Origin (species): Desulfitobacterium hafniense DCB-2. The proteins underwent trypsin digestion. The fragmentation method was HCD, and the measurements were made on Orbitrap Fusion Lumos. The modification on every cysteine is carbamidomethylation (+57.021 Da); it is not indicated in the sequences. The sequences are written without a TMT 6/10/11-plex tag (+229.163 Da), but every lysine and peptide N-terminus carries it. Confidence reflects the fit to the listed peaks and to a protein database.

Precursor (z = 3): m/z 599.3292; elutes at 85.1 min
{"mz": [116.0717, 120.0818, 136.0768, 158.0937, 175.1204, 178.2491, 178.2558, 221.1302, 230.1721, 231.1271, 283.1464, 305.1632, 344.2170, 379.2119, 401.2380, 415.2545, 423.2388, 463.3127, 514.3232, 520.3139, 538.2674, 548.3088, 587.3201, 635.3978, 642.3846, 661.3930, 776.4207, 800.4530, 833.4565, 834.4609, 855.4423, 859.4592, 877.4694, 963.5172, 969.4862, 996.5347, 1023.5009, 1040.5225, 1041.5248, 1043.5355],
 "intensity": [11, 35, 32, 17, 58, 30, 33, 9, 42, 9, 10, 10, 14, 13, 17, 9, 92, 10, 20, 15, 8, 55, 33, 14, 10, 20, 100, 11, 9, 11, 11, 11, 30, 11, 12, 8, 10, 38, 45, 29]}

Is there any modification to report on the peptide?
None.

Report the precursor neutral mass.
The expression (m/z − 1.00728) × 3 evaluates to 1794.966 Da.

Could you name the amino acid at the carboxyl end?
R, arginine.

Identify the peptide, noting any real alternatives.
NAVQSAYFVPESVR
Confidence: confident

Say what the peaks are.
175.1204 [y1]; 230.1721 [cleaved tag]; 120.0818 [immonium F]; 587.3201 [y5]; 136.0768 [immonium Y]; 514.3232 [b3]; 158.0937 [y1-NH3]; 344.2170 [b1]; 800.4530 [b6]; 963.5172 [b7]; 642.3846 [b4]; 833.4565 [y7]; 415.2545 [b2]

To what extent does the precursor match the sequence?
theoretical_mz=599.3229; error=+10.6 ppm.

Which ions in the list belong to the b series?
b1, b2, b3, b4, b6 and b7.

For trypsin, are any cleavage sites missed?
No, none.